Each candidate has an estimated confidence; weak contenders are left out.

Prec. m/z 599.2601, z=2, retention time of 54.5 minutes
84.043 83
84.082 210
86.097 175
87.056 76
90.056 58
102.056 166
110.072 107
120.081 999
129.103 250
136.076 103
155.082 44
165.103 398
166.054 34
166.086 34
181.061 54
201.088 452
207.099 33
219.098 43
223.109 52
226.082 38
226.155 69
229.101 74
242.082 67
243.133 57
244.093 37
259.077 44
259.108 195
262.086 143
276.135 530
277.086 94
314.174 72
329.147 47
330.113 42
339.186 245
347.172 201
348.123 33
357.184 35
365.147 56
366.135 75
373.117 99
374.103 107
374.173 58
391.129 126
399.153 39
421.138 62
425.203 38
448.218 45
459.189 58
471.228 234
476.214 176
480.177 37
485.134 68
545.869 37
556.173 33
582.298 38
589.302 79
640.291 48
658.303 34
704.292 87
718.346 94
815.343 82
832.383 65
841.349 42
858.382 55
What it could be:
#1 FQAEIENM(+15.99)EA, probability 99%
Monoisotopic mass: 1196.5020 Da | Precursor error: +3.1 ppm | Intensity explained: 61% | Source protein: Transcobalamin-1 (TCN1, P20061) | Organism: Homo sapiens | Precursor neutral mass: 1196.506 Da | Order not shown by the fragments: F1-Q2
Matched peaks:
84.043 83 ?
84.082 210 ?
86.097 175 Imm-L/I
87.056 76 Imm-N
90.056 58 y1
102.056 166 Imm-E
110.072 107 ?
120.081 999 Imm-F
129.103 250 ?
136.076 103 ?
155.082 44 ?
165.103 398 ?
166.054 34 ?
166.086 34 ?
181.061 54 ?
201.088 452 y2-H2O
207.099 33 ?
219.098 43 y2
223.109 52 ?
226.082 38 internal-EN-H2O
226.155 69 ?
229.101 74 ?
242.082 67 ?
243.133 57 internal-EI
244.093 37 internal-EN
259.077 44 internal-M(+15.99)E-H2O
259.108 195 b2-NH3
262.086 143 internal-NM(+15.99)
276.135 530 b2
277.086 94 internal-M(+15.99)E
314.174 72 internal-AEI
329.147 47 internal-QAE
330.113 42 ?
339.186 245 ?
347.172 201 b3
348.123 33 y3-H2O
357.184 35 ?
365.147 56 ?
366.135 75 y3
373.117 99 internal-ENM(+15.99)-H2O
374.103 107 ?
374.173 58 ?
391.129 126 internal-ENM(+15.99)
399.153 39 ?
421.138 62 ?
425.203 38 ?
448.218 45 a4
459.189 58 b4-NH3
471.228 234 ?
476.214 176 b4
480.177 37 y4
485.134 68 ?
545.869 37 ?
556.173 33 ?
582.298 38 ?
589.302 79 b5
640.291 48 ?
658.303 34 y6-CH4SO
704.292 87 y6-H2O
718.346 94 b6
815.343 82 ?
832.383 65 b7
841.349 42 ?
858.382 55 y8-CH4SO

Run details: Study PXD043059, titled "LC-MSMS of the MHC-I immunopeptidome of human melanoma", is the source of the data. Origin (species): Homo sapiens. Recorded for this sample: extract: MHC class I immunoprecipitated peptides. Protease: none. Spectrometer: orbitrap.